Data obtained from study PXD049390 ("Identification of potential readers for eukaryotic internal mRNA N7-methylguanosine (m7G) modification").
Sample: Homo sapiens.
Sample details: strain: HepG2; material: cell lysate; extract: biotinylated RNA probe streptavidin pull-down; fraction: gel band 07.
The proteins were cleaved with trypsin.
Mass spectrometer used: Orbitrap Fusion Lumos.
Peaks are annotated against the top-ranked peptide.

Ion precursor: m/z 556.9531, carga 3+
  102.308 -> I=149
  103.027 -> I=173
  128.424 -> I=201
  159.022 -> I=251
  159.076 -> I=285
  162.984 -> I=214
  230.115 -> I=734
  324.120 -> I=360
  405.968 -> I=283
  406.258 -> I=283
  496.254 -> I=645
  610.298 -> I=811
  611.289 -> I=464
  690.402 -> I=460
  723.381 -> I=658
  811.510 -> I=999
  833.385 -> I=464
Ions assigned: y4+ (496.254); y5+ (610.298); y6+ (723.381); b7+ (833.385)
Putative peptide: MQLM[Oxidation]ELAILNGTYR, probability 0.50; M[Oxidation]QLMELAILNGTYR, probability 0.40
The peaks do not settle the modification site.
Source protein: KH domain-containing RNA-binding protein QKI (QKI, Q96PU8)
Protein positions: 192-205
Taxon: Homo sapiens